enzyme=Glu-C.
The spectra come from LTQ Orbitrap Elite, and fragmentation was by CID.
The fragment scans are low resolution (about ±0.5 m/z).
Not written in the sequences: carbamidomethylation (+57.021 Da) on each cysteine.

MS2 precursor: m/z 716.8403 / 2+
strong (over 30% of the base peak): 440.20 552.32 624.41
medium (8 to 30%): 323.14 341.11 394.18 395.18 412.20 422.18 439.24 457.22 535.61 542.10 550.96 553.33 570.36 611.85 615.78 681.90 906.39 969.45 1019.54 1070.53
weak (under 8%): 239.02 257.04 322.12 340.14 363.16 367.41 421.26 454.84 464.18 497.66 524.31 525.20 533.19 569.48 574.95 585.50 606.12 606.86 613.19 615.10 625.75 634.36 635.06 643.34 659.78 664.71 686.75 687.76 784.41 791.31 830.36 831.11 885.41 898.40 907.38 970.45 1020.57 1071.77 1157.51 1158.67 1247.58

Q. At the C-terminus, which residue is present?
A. E, glutamate.

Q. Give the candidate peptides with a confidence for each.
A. NAPMLDKQATSQE
Confidence: 99%

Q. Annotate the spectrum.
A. y3 = 363.16, y4 = 464.18, y11++ = 624.41, y12++ = 659.78, y7 = 791.31, b8 = 898.40, y8 = 906.39, y8 isotope = 907.38, b9 = 969.45, b9 isotope = 970.45, y9 = 1019.54, y9 isotope = 1020.57, b10 = 1070.53, b11 = 1157.51, b11 isotope = 1158.67, y11 = 1247.58

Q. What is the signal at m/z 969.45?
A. For m/z 969.45, the assignment is b9: the first 9 residues (NAPMLDKQA), charge 1+.